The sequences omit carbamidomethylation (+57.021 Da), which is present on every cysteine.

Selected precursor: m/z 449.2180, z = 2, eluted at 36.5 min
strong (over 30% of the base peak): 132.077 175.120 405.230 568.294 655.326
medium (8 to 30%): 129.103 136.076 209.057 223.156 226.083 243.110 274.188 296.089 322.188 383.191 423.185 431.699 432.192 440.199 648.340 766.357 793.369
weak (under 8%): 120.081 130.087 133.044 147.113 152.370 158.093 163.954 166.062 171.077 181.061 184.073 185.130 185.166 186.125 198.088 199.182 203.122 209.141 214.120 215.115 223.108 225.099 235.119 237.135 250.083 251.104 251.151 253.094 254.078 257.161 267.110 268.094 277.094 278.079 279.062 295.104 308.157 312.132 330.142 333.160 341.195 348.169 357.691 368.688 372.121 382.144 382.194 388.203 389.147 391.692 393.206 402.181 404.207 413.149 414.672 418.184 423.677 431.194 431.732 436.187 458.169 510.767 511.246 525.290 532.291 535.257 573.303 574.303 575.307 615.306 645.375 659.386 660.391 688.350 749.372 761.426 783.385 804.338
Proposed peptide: NQSYMVR (0.99)
Chemical formula: C37H60N12O12S
Calculated monoisotopic mass: 896.4174 Da
Matched intensity: 48%
Bond coverage: 6 of 6
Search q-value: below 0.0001
Protein match: Urokinase plasminogen activator surface receptor (PLAUR, Q03405)
Organism: Homo sapiens
Assignments:
175.120 y1
274.188 y2
405.230 y3
568.294 y4
655.326 y5
783.385 y6
243.110 b2
330.142 b3
158.093 y1-NH3
257.161 y2-NH3
388.203 y3-NH3
766.357 y6-NH3
383.191 y6-H2O^2
225.099 b2-H2O
226.083 b2-NH3
312.132 b3-H2O
215.115 a2
223.108 internal SY-CO
251.104 internal SY
382.144 internal SYM
136.076 imm Y

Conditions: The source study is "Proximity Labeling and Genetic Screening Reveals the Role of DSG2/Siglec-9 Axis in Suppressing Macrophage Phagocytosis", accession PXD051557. The sample comes from Homo sapiens. Conditions of this sample: strain: A375 melanoma cell line; material: cells; extract: streptavidin enrichment of biotinylated proteins. The proteins had been digested by trypsin. Acquired on Q Exactive with HCD.